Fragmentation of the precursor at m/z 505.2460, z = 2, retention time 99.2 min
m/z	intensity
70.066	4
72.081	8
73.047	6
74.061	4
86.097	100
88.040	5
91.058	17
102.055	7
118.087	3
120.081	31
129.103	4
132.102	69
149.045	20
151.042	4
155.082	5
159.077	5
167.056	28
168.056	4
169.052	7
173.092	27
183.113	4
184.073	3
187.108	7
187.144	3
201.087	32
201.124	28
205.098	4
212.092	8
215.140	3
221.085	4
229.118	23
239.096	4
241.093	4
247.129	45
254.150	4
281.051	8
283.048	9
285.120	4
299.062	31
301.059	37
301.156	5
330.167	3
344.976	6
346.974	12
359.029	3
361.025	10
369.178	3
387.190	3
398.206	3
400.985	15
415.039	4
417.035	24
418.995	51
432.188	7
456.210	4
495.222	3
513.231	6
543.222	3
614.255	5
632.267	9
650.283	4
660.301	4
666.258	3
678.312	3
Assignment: AEFGSGTLDL
How sure: 90%
Mods: none; Chemical formula: C44H68N10O17; Error: +1.0 ppm; Share of listed intensity explained: 46%; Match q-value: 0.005; Protein: Epiplakin (EPPK1, P58107); Residues whose order the peaks leave open: A1-E2, F3-T7
What each peak is:
70.066	4	unassigned
72.081	8	unassigned
73.047	6	unassigned
74.061	4	imm(T)
86.097	100	imm(L/I)
88.040	5	imm(D)
91.058	17	unassigned
102.055	7	imm(E)
118.087	3	unassigned
120.081	31	imm(F)
129.103	4	unassigned
132.102	69	y1
149.045	20	unassigned
151.042	4	unassigned
155.082	5	unassigned
159.077	5	int GT
167.056	28	unassigned
168.056	4	unassigned
169.052	7	unassigned
173.092	27	a2
183.113	4	unassigned
184.073	3	unassigned
187.108	7	unassigned
187.144	3	int TL-CO
201.087	32	b2
201.124	28	unassigned
205.098	4	int FG
212.092	8	unassigned
215.140	3	int TL
221.085	4	unassigned
229.118	23	y2-H2O
239.096	4	unassigned
241.093	4	unassigned
247.129	45	y2
254.150	4	unassigned
281.051	8	unassigned
283.048	9	unassigned
285.120	4	unassigned
299.062	31	unassigned
301.059	37	unassigned
301.156	5	unassigned
330.167	3	int TLD
344.976	6	unassigned
346.974	12	unassigned
359.029	3	unassigned
361.025	10	unassigned
369.178	3	unassigned
387.190	3	int GTLD
398.206	3	unassigned
400.985	15	unassigned
415.039	4	unassigned
417.035	24	unassigned
418.995	51	unassigned
432.188	7	unassigned
456.210	4	unassigned
495.222	3	unassigned
513.231	6	unassigned
543.222	3	unassigned
614.255	5	unassigned
632.267	9	b7-H2O
650.283	4	b7
660.301	4	unassigned
666.258	3	unassigned
678.312	3	unassigned

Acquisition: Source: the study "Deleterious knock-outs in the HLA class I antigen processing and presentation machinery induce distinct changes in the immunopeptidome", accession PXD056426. The sample analysed here came from Homo sapiens. Sample conditions: strain: HAP1; material: cultured cells; extract: HLA class I immunopeptides (W6/32 immunoprecipitation). Enzyme: none (no digestion step). Acquisition details: instrument Q Exactive HF, fragmentation HCD.